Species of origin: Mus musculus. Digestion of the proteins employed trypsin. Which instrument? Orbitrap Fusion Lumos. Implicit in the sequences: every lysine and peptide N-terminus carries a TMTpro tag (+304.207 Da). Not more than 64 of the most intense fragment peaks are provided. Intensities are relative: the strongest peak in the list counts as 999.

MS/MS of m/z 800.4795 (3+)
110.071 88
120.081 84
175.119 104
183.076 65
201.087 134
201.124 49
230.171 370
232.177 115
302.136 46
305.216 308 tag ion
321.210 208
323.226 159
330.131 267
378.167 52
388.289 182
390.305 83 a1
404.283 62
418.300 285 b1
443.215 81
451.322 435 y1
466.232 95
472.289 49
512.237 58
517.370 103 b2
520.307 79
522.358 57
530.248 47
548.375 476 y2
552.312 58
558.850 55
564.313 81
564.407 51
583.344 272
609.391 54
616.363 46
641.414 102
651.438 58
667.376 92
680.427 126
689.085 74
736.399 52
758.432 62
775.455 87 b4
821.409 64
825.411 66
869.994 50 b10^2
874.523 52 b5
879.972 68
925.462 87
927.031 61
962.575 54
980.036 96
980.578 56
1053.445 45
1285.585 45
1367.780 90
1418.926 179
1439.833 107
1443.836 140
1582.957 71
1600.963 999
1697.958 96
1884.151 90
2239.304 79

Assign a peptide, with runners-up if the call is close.
LVEEVTDDKTLPK
Confidence: almost certain, 99%

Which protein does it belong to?
Guanosine-3',5'-bis(diphosphate) 3'-pyrophosphohydrolase MESH1 (Hddc3, Q9D114), residues 85 to 97.